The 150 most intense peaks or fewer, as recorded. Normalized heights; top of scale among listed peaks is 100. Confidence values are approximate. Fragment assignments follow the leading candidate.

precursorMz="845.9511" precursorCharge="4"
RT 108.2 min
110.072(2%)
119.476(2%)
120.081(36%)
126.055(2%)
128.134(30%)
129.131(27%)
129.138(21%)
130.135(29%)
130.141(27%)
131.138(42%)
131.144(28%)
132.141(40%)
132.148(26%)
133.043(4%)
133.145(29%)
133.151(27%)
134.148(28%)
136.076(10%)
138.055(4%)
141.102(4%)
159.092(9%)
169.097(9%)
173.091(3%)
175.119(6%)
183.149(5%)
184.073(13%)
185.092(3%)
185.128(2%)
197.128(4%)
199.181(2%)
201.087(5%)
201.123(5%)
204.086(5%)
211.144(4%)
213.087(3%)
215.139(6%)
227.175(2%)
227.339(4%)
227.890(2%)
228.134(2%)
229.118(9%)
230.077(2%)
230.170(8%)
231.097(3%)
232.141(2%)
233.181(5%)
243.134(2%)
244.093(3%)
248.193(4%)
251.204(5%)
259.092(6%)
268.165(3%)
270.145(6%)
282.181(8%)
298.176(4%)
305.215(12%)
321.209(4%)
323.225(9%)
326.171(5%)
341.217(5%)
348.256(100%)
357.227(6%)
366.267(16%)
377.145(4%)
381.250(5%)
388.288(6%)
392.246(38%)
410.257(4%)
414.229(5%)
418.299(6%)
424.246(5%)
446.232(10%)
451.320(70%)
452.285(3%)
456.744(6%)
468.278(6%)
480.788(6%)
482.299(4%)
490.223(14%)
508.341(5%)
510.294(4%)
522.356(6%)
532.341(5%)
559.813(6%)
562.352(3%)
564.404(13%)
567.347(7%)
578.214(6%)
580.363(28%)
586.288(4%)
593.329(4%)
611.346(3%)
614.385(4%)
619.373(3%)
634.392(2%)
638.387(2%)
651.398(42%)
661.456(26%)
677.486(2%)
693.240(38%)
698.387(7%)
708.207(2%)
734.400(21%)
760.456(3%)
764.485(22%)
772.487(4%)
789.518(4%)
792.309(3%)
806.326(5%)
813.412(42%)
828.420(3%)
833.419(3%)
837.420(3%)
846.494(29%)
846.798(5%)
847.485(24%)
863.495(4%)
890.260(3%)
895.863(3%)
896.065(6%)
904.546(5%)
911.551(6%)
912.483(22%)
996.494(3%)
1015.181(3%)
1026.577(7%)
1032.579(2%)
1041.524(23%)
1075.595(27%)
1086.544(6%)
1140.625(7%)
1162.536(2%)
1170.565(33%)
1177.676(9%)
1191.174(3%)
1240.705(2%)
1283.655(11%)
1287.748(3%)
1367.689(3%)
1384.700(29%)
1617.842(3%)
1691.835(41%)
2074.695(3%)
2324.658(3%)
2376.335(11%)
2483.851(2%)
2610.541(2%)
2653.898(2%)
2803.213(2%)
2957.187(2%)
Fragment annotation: 451.320 = y1, 813.412 = b4, 651.398 = y3, 131.138 = reporter, 132.141 = reporter, 120.081 = imm(F), 1170.565 = b7, 128.134 = reporter, 130.135 = reporter, 1384.700 = b9, 133.145 = reporter, 131.144 = reporter, 580.363 = y2, 134.148 = reporter, 133.151 = reporter, 129.131 = reporter, 130.141 = reporter, 132.148 = reporter, 1041.524 = b6, 764.485 = y4, 912.483 = b5, 129.138 = reporter, 305.215 = tag ion, 1283.655 = b8, 136.076 = imm(Y), 282.181 = int. PAI, 567.347 = b2, 1140.625 = y7, 698.387 = b3, 1026.577 = y6, 911.551 = y5, 270.145 = int. TPA, 468.278 = b1, 381.250 = int. PAIV, 510.294 = int. PAIVE, 377.145 = int. NDF, 562.352 = y2-H2O, 611.346 = y8-H2O^2
Plausible peptides:
#1 [TMTpro]-YVMDVEEITPAIVETFVNDFLAEK[TMTpro] [99%]
Formula: C143[13C]14H244N28[15N]4O47S
Precursor error: -0.2 ppm
Intensity explained: 50%
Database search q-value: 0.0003
Order not fixed by the main ion series: P10-V17

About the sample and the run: In terms of species, the sample is from Rattus norvegicus. Young adult (8 weeks) and aged (70 weeks) rats received ethanol or water by gavage every other day ten times, then were tested for spatial memory and behavioral flexibility. Hippocampal proteomes and phosphoproteomes were compared between ethanol- and water-treated rats within each age group using TMTpro multiplexing, with one plex per age group fractionated into many runs. Enzyme used for proteolysis: trypsin. The spectra were recorded on Q Exactive HF.